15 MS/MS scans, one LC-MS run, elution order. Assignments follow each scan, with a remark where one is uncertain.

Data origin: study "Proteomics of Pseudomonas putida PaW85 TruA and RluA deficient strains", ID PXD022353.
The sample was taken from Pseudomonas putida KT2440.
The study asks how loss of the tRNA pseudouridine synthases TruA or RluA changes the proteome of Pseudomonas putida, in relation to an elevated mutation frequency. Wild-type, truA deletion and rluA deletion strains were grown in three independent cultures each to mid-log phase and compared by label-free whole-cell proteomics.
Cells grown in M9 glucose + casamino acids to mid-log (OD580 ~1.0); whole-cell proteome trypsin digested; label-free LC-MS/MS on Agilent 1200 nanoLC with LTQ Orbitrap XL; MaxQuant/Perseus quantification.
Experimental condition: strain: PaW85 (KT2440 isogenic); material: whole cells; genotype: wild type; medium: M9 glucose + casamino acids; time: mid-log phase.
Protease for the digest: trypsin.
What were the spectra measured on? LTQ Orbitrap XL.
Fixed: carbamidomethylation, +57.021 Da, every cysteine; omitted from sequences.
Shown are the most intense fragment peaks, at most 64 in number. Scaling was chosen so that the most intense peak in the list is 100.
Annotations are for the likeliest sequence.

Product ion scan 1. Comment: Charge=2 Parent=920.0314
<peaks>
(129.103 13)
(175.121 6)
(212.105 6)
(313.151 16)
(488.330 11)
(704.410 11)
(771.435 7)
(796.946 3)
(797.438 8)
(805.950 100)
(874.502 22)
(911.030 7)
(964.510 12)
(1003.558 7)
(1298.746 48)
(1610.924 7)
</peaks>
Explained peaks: y15++ 805.950 | y12 1298.746 | internal PNT 313.151 | y6 704.410 | y4 488.330 | y15-NH3++ 797.438 | y9 1003.558 | prec-NH3++ 911.030 | y1 175.121 | internal PN 212.105 | y15-H2O++ 796.946
Peptide candidates:
1. VKPNTPVVAIDTDGKKR as its M+1 isotope [90%]

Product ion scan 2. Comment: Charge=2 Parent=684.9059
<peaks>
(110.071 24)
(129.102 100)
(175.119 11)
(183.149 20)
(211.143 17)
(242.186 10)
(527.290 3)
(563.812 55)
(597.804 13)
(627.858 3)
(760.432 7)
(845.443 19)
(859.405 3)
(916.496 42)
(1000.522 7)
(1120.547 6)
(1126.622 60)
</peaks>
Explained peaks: y11 1126.622 | y11++ 563.812 | y9 916.496 | internal PL-CO 183.149 | y8 845.443 | internal PL 211.143 | y1 175.119 | b2 242.186 | y12++ 627.858
Peptide candidates:
1. IKPLASAEAQIAR as its M+1 isotope [90%]

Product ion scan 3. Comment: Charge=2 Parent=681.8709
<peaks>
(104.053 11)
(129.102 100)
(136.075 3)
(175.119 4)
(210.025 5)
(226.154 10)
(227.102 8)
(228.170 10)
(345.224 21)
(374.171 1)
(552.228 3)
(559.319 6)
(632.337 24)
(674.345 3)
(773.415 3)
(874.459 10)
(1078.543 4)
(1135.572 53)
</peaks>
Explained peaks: y11 1135.572 | y12++ 632.337 | y3 345.224 | y8 874.459 | b2 228.170 | y5 559.319 | y10 1078.543 | y1 175.119 | y6 674.345 | y7 773.415
Peptide candidates:
1. VKGGFTVDVN(deam)GIR [98%]

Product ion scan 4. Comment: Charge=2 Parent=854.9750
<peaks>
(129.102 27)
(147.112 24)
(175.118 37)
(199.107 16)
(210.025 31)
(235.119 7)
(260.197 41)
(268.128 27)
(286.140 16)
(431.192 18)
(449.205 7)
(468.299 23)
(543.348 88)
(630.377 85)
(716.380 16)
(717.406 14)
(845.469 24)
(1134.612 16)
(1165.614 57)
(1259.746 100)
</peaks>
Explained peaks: y11 1259.746 | y5 543.348 | y11++ 630.377 | b10 1165.614 | y2 260.197 | y1-H2O 129.102 | b3-H2O 268.128 | prec-H2O++ 845.469 | y1 147.112 | b4-H2O 431.192 | b2 199.107 | b3 286.140 | internal PHLQQI 717.406 | b4 449.205 | internal PH 235.119
Peptide candidates:
1. TPSYPHLQQIPSVIK as its M+1 isotope [90%]

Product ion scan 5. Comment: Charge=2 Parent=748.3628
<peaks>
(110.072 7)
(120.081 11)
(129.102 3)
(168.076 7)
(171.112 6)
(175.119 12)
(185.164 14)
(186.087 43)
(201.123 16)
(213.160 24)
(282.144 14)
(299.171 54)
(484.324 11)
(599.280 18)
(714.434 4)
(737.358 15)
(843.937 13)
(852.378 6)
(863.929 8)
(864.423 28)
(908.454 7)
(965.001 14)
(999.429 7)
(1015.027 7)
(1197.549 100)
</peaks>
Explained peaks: y10 1197.549 | b3 299.171 | b2 186.087 | y10++ 599.280 | y6 737.358 | b3-NH3 282.144 | y1 175.119 | imm F 120.081 | b2-H2O 168.076 | internal GI 171.112 | y7 852.378
Peptide candidates:
1. QGIPTFDYGN(deam)NIR [65%]
2. QGIPTFDYGNN(deam)IR [20%]
The peaks do not settle the modification site.

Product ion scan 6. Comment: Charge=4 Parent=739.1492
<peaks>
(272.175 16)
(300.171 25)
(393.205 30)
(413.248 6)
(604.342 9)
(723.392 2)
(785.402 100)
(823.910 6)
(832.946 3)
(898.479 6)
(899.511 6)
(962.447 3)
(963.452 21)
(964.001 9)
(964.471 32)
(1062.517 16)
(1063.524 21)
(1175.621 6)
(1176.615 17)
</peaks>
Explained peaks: y7 785.402 | y7++ 393.205 | y8+++ 300.171 | b18++ 964.001 | b11++ 604.342 | y15++ 823.910 | y8 898.479 | b8-H2O++ 413.248 | b16++ 832.946 | b20+++ 723.392
Peptide candidates:
1. KLNLTVSSLNHVETGAFDKLPGHTFAR as its M+1 isotope [60%]

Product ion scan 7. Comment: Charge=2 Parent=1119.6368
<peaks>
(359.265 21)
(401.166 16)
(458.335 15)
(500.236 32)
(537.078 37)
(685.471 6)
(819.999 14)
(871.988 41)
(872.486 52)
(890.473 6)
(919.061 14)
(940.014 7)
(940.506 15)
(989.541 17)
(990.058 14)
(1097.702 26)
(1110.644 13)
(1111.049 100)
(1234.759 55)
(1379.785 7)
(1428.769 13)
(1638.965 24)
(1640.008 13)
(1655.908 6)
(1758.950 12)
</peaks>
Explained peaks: y12 1234.759 | b5 500.236 | y11 1097.702 | y16 1638.965 | y3 359.265 | b20++ 989.541 | b4 401.166 | y4 458.335 | y16++ 819.999 | y18++ 919.061 | b19++ 940.014 | y7 685.471 | b18++ 890.473
Peptide candidates:
1. VEGDVVGAYLHGNKIGAVVVLK as its M+1 isotope [55%]
2. VEGDVVGAYLHGNKIGVAVVLK as its M+1 isotope [35%]
The fragments do not clearly separate these candidates.

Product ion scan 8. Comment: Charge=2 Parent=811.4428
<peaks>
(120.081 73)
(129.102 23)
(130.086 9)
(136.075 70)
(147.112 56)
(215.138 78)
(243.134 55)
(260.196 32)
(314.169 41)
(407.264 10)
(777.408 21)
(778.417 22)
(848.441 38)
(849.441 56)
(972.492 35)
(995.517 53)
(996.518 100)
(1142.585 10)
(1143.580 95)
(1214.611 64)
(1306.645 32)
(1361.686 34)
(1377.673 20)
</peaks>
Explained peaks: imm F 120.081 | b11 1214.611 | y1 147.112 | b9 972.492 | b12 1361.686 | y2 260.196 | y1-H2O 129.102 | y3 407.264 | y1-NH3 130.086
Peptide candidates:
1. MRDALNTGLIEFLK as its M+1 isotope [90%]

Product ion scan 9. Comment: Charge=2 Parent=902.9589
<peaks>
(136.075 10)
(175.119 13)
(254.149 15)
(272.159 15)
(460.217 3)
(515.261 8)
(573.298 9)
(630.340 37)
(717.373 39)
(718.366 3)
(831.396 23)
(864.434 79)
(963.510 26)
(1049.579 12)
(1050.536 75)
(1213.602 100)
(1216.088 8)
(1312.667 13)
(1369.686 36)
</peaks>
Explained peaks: y10 1213.602 | y7 864.434 | y9 1050.536 | y6 717.373 | y5 630.340 | y12 1369.686 | y8 963.510 | b3-H2O 254.149 | b3 272.159 | y1 175.119 | y11 1312.667 | imm Y 136.075 | b6-H2O 573.298
Peptide candidates:
1. GLTYGVYSVFSPMQVR as its M+1 isotope [99%]

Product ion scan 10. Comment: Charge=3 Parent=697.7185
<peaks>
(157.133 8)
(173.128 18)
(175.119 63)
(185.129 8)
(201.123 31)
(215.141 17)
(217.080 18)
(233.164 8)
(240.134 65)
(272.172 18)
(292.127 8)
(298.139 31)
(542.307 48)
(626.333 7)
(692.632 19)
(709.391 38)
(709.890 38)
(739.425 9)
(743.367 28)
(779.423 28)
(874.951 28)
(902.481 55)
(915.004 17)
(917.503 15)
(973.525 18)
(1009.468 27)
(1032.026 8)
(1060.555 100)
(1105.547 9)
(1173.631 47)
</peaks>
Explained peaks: y9 1060.555 | b2-H2O 240.134 | y1 175.119 | y7 902.481 | y10 1173.631 | internal LS 201.123 | internal LS-CO 173.128 | y8 973.525 | b8 917.503 | y6 739.425 | internal LA 185.129 | internal YQ 292.127 | internal LA-CO 157.133 | y5 626.333
Peptide candidates:
1. EKLAAYQLLSAYINHSIR as its M+1 isotope [90%]

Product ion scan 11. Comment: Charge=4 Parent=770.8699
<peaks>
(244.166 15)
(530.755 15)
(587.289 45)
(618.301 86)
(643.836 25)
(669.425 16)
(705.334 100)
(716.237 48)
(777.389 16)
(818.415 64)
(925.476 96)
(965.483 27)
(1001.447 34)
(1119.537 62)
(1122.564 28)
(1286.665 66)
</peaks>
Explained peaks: y6 705.334 | y5 618.301 | b12 1286.665 | y7 818.415 | b11++ 587.289 | b19++ 1001.447 | y8 965.483 | b12++ 643.836 | b10++ 530.755
Peptide candidates:
1. VSGHRDGFGFLIPDDGSEDLFLSPSQMR as its M+1 isotope [70%]
2. VSGHRDGFGFLIPDDGSEDLFLSPAQM(ox)R as its M+1 isotope [20%]
The fragments do not clearly separate these candidates.

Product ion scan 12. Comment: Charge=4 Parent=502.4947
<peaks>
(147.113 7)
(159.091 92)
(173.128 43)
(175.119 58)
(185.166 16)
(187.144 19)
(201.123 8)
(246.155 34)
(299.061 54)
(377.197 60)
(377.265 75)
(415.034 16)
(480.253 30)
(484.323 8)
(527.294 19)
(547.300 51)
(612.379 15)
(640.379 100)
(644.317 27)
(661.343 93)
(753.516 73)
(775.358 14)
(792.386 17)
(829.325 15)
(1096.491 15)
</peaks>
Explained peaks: y6 661.343 | y3 377.197 | y1 175.119 | y5 547.300 | a2 173.128 | y6-NH3 644.317 | y7 792.386 | b8 829.325 | b11-H2O 1096.491 | y7-NH3 775.358 | b2 201.123
Peptide candidates:
1. VTGDHMGMLATVMNGLAMR as its M+2 isotope [90%]

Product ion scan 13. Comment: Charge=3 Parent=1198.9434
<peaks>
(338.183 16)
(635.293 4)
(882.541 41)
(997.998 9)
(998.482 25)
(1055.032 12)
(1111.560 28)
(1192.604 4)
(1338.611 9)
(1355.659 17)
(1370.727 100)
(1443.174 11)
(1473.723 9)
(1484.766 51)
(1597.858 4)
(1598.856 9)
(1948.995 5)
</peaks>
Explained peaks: y12 1370.727 | y13 1484.766 | y8 882.541 | b19++ 1111.560 | b10 1355.659 | b17++ 997.998 | b10-NH3 1338.611 | y14 13C 1598.856 | b9 1192.604 | y14 1597.858 | b5 635.293
Peptide candidates:
1. MIENFWKDKYPAGITAEINPDEFPNIQAVLK as its M+3 isotope [60%]

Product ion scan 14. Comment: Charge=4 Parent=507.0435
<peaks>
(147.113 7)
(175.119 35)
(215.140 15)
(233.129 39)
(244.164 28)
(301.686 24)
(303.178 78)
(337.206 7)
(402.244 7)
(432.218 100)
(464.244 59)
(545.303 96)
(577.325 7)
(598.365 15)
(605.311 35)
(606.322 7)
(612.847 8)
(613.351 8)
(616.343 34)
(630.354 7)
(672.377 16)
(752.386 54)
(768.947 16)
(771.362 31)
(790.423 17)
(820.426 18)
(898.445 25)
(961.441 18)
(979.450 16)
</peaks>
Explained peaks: b5 545.303 | y8++ 464.244 | y1 175.119 | b6 616.343 | y7 790.423 | y6-CH4SO 598.365 | y11++ 13C 613.351 | y11++ 612.847 | y10++ 577.325 | y4 402.244
Peptide candidates:
1. VPYKGALAAIIHQLM(ox)GGLR as its M+1 isotope [99%]

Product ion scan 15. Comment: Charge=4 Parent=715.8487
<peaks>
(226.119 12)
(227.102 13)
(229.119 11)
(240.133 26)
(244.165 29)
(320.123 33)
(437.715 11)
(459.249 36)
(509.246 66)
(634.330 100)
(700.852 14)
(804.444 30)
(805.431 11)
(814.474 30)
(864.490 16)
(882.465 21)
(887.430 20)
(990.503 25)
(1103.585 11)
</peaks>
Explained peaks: y6 634.330 | b5 509.246 | y8 804.444 | y10 990.503 | internal PQ 226.119 | y11 1103.585 | internal LD 229.119
Peptide candidates:
1. HASNVPQCAAAFEQLMLDAGLPSGAFR as its M+2 isotope [60%]